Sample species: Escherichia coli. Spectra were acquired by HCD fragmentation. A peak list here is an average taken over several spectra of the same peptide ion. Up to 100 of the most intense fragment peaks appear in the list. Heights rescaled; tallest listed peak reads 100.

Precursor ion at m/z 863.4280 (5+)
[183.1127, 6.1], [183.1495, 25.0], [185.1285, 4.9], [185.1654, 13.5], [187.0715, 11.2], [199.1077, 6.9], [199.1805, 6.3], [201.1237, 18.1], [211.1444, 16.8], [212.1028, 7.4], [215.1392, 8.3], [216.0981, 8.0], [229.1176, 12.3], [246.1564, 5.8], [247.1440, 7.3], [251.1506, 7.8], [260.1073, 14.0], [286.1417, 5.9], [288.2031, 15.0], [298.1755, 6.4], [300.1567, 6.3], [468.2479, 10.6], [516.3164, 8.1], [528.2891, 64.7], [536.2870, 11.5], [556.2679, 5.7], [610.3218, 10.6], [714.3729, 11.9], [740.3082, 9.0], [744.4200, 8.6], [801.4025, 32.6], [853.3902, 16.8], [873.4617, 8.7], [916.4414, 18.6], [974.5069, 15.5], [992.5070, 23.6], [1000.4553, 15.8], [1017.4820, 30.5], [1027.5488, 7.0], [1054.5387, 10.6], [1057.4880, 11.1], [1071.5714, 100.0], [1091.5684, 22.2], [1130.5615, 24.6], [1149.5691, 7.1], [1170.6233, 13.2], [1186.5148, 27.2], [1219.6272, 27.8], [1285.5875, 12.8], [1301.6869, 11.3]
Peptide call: AGSATRPFFGVQPALVDN(deam)EGNPLEGATEGSLVITDSWPGQAR
Posterior probability: 50%
Competing matches: AGSATRPFFGVQPALVDNEGN(deam)PLEGATEGSLVITDSWPGQAR (40%)
These differ only in where the modification sits.
Fragment annotation (first sequence):
m/z 183.1127: internal-SL-H2O
m/z 183.1495: internal-PL-CO
m/z 185.1285: internal-AL
m/z 187.0715: internal-EG
m/z 201.1237: internal-SL
m/z 211.1444: internal-PL
m/z 212.1028: internal-NP
m/z 215.1392: internal-IT
m/z 216.0981: b3
m/z 246.1564: y2
m/z 300.1567: internal-LEG
m/z 468.2479: b9++
m/z 528.2891: y5
m/z 610.3218: b12++
m/z 714.3729: y6
m/z 801.4025: y7
m/z 916.4414: y8
m/z 974.5069: b10-H2O
m/z 992.5070: b10
m/z 1000.4553: y9-NH3
m/z 1017.4820: y9
m/z 1091.5684: b11
m/z 1130.5615: y10
m/z 1149.5691: y22++
m/z 1219.6272: b12